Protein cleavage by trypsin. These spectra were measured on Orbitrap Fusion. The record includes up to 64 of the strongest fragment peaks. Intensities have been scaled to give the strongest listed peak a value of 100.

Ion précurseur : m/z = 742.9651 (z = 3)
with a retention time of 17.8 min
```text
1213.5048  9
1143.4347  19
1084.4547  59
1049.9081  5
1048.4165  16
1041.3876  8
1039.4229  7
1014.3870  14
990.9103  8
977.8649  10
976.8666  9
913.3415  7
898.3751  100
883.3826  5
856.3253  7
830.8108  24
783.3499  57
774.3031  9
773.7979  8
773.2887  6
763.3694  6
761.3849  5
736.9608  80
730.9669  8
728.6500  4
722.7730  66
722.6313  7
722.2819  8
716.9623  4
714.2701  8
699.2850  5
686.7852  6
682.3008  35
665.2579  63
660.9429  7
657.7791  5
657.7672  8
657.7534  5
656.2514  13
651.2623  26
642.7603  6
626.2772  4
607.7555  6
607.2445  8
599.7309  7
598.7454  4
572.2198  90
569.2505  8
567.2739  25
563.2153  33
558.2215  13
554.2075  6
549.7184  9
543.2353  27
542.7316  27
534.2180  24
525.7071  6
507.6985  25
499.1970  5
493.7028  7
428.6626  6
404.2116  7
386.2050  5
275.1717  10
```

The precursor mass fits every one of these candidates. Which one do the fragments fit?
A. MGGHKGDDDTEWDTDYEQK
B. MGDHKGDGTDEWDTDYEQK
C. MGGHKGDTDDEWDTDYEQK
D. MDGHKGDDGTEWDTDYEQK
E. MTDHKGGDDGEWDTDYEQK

It is D, MDGHKGDDGTEWDTDYEQK. b and y ions matched in the spectrum: 22 for A, 22 for B, 21 for C, 27 for D and 20 for E.

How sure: 99%
Peaks accounted for: 275.17 = y2, 404.21 = y3, 567.27 = y4, 682.30 = y5, 783.35 = y6, 898.38 = y7, 1084.45 = y8, 542.73 = y8^2+, 1213.50 = y9, 607.24 = y9^2+, 657.78 = y10^2+, 990.91 = y17^2+, 660.94 = y17^3+, 1048.42 = y18^2+, 699.29 = y18^3+, 569.25 = b5, 626.28 = b6, 856.33 = b8, 428.66 = b8^2+, 913.34 = b9, 1014.39 = b10, 507.70 = b10^2+, 1143.43 = b11, 572.22 = b11^2+, 665.26 = b12^2+, 722.77 = b13^2+, 773.29 = b14^2+, 830.81 = b15^2+, 976.87 = b17^2+, 386.21 = y3-H2O, 534.22 = y8-NH3^2+, 598.75 = y9-NH3^2+, 1039.42 = y18-H2O^2+, 563.22 = b11-H2O^2+, 656.25 = b12-H2O^2+, 714.27 = b13-NH3^2+, 736.96 = precursor-H2O^3+, 543.24 = y8^2+ isotope